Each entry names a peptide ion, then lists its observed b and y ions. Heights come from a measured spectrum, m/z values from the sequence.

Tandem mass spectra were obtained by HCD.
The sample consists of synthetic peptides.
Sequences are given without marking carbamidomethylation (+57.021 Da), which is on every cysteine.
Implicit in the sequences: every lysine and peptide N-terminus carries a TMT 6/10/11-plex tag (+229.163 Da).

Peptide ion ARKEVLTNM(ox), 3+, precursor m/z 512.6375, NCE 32
166.053;46 y1
229.158;8 b2^2
280.096;11 y2
381.144;3 y3
407.787;4 b3^2
472.308;17 b4^2
521.842;15 b5^2
578.384;25 b6^2
628.908;40 b7^2
685.930;100 b8^2

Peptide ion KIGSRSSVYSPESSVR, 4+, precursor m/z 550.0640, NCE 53
175.119;100 y1
274.187;11 y2
294.218;16 b1^2
334.227;3 b5^3
337.677;6 y6^2
350.760;8 b2^2
361.219;8 y3
379.270;12 b3^2
392.248;5 b7^3
422.786;11 b4^2
425.271;7 b8^3
448.251;49 y4
479.626;6 b9^3
500.837;5 b5^2
508.636;5 b10^3
544.353;3 b6^2
577.294;26 y5
587.428;9 b1
587.869;9 b7^2
637.403;8 b8^2
674.347;25 y6
718.935;3 b9^2
761.379;10 y7
844.566;2 b4
924.442;7 y8
1197.575;2 y11

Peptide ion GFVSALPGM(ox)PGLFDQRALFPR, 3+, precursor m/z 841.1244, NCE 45
175.119;34 y1
210.124;5 y3^2
272.172;30 y2
287.192;37 b1
380.235;3 y6^2
419.240;15 y3
434.260;62 b2
444.264;54 y7^2
501.778;2 y8^2
532.324;14 y4
533.328;49 b3
603.361;33 y5
620.361;96 b4
631.854;1 y10^2
660.365;2 y11^2
691.398;100 b5
708.891;10 y12^2
759.462;1 y6
804.482;41 b6
887.521;11 y7
958.556;8 b8
1002.548;1 y8
1202.644;1 b10
1416.775;2 y12